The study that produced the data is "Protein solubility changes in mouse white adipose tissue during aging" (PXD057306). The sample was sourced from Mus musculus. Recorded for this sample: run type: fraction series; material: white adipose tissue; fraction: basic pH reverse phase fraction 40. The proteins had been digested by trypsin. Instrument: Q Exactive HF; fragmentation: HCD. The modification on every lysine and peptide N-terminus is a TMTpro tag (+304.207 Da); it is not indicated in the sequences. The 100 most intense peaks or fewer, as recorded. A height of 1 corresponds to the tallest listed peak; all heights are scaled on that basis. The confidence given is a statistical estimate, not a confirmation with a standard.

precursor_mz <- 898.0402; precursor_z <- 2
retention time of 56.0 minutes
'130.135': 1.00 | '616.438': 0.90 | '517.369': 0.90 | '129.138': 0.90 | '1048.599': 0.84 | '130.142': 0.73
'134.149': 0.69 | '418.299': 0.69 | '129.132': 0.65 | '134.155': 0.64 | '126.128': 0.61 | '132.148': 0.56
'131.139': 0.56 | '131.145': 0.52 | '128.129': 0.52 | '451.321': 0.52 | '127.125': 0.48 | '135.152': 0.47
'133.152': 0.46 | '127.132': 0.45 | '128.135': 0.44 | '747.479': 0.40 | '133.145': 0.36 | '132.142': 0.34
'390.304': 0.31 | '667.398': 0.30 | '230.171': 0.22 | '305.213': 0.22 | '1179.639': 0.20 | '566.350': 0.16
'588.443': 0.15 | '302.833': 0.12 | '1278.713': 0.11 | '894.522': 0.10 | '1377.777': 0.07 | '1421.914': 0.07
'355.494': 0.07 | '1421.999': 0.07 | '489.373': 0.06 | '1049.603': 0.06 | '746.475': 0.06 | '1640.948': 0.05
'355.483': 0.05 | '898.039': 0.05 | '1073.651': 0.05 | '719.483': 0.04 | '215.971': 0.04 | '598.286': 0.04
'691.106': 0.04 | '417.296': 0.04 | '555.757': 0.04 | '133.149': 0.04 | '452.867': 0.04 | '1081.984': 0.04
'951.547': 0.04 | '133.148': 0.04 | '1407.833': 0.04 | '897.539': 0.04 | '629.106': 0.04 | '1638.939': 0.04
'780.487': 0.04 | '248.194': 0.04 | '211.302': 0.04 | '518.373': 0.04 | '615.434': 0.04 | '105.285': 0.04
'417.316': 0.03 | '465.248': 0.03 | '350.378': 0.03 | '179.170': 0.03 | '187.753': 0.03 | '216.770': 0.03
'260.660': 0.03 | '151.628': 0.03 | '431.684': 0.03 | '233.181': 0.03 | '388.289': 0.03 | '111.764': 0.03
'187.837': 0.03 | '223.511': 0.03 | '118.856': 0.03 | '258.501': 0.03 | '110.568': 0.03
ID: IVVMPGGGITDK
Confidence: 99%
Mods: only the fixed ones | Precursor mass error: +4.9 ppm | Explained intensity: 90% | Bond coverage: 10 of 11
Interpreted peaks:
130.135,reporter ion
616.438,b3
517.369,b2
129.138,reporter ion
1048.599,y8
130.142,reporter ion
134.149,reporter ion
418.299,b1
129.132,reporter ion
134.155,reporter ion
126.128,reporter ion
132.148,reporter ion
131.139,reporter ion
131.145,reporter ion
128.129,reporter ion
451.321,y1
127.125,reporter ion
135.152,reporter ion
133.152,reporter ion
127.132,reporter ion
128.135,reporter ion
747.479,b4
133.145,reporter ion
132.142,reporter ion
390.304,a1
667.398,y3
305.213,tag ion
1179.639,y9
566.350,y2
588.443,a3
1278.713,y10
894.522,y6
1377.777,y11
489.373,a2
1049.603,y8 isotope
898.039,precursor++
719.483,a4
133.149,reporter ion
951.547,y7
133.148,reporter ion
780.487,y4
518.373,b2 isotope